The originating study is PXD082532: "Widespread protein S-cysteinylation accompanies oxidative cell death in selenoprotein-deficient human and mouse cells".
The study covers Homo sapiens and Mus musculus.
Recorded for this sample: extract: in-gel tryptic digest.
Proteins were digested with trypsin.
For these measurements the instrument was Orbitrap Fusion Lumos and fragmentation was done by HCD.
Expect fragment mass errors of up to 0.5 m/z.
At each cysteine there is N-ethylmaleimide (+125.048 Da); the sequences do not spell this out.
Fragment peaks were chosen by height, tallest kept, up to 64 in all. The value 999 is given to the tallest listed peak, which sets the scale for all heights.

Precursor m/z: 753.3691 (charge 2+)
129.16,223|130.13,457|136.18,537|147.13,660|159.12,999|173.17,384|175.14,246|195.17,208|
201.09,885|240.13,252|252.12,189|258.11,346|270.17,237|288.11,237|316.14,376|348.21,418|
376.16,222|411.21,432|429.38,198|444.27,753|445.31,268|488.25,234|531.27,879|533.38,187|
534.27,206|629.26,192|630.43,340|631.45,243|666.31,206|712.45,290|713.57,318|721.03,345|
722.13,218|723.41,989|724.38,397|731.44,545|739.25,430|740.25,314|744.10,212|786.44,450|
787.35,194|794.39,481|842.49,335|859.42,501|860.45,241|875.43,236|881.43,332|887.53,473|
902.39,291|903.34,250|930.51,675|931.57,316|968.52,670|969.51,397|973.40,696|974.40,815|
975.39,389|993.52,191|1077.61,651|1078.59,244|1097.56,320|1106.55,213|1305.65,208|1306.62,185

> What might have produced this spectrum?
LSCFAQTVSPAEK
Chance of being right: 99%

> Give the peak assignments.
147.13 y_1
444.27 y_4
531.27 y_5
630.43 y_6
316.14 y_6(2+)
731.44 y_7
859.42 y_8
930.51 y_9
1077.61 y_10
1305.65 y_11
201.09 b_2
429.38 b_3
129.16 y_1-H2O
411.21 b_3-H2O
629.26 b_5-H2O
173.17 a_2
445.31 y_4 iso1
860.45 y_8 iso1
931.57 y_9 iso1
1078.59 y_10 iso1
1306.62 y_11 iso1

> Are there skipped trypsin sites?
The peptide contains none.

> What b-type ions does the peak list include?
b2 and b3.

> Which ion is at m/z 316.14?
m/z 316.14 is assigned as y_6(2+), that is, the last 6 residues (VSPAEK), charge 2+.